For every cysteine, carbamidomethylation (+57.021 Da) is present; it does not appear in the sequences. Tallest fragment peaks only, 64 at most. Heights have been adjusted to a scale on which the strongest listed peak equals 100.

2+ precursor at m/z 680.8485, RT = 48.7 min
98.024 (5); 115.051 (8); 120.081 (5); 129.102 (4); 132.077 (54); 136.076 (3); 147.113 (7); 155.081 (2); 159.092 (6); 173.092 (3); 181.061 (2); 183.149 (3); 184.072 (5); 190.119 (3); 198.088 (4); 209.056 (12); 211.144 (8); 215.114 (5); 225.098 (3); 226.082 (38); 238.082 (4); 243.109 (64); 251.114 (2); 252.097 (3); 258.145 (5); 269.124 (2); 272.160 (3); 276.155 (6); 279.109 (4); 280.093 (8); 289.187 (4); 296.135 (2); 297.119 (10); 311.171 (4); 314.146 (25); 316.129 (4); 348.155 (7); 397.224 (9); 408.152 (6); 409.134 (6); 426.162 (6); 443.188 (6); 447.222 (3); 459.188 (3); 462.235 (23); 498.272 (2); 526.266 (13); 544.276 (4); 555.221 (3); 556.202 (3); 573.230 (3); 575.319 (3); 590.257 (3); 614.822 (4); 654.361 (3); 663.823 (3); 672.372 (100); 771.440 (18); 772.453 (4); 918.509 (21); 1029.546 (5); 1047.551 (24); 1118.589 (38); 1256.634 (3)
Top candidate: NQAEFVPLWEK
Probability: 99%
Modifications: none
Theoretical neutral mass: 1359.6823 Da
Error: +0.1 ppm
Share of listed intensity explained: 74%
Bond coverage: 9 of 10
Neutral mass: 1359.682 Da
Annotation: 672.372: y5, 243.109: b2, 1118.589: y9, 226.082: b2-NH3, 314.146: b3, 1047.551: y8, 462.235: y3, 918.509: y7, 771.440: y6, 526.266: int(PLWE), 297.119: b3-NH3, 397.224: int(PLW), 211.144: int(PL), 147.113: y1, 348.155: int(AEF), 276.155: y2, 443.188: b4, 159.092: imm W, 426.162: b4-NH3, 120.081: imm F, 258.145: y2-H2O, 215.114: a2, 1029.546: y8-H2O, 614.822: y10-H2O 2+, 129.102: y1-H2O, 316.129: int(WE), 654.361: y5-H2O, 590.257: b5, 575.319: y4, 225.098: b2-H2O, 447.222: int(AEFV), 183.149: int(PL-CO), 573.230: b5-NH3, 296.135: b3-H2O

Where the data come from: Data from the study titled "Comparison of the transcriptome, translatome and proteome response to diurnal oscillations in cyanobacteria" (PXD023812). Sample origin: Synechocystis sp. PCC 6803 substr. GT-I. The sample: strain: PCC 6803 substrain GT-I; material: cells; medium: BG-11; setting: turbidostat photobioreactor, artificial day-night light regime, 7% CO2. Protein cleavage by trypsin. Recorded with HCD fragmentation (instrument: Q Exactive HF).